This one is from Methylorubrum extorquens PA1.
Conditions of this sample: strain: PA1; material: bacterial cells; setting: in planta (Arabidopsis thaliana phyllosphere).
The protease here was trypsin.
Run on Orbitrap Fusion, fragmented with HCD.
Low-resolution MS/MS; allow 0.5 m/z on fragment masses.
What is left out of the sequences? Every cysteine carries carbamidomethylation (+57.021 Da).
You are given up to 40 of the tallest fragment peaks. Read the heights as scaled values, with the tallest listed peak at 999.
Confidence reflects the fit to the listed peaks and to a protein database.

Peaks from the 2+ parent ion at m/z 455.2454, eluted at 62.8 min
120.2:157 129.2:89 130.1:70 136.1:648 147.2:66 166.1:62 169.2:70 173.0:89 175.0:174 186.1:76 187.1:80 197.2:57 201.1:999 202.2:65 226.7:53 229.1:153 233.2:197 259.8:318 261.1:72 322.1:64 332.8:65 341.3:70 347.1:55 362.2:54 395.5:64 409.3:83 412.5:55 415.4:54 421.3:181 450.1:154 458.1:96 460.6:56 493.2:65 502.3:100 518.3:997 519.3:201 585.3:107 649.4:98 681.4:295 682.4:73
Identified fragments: y1 +R at 175.0; y2 +F at 322.1; y3 +V at 421.3; y4 +P at 518.3; y4++ at 259.8; y5 +Y at 681.4; y5++ at 341.3; b2 +DI at 229.1; a2 at 201.1; F immonium at 120.2; Y immonium at 136.1; y4 iso1 at 519.3; y5 iso1 at 682.4
Candidate: DIYPVFR, probability 0.98
Elemental formula: C44H64N10O11
Precursor error: +0.7 ppm
Explained intensity: 67%
Precursor neutral mass: 908.476 Da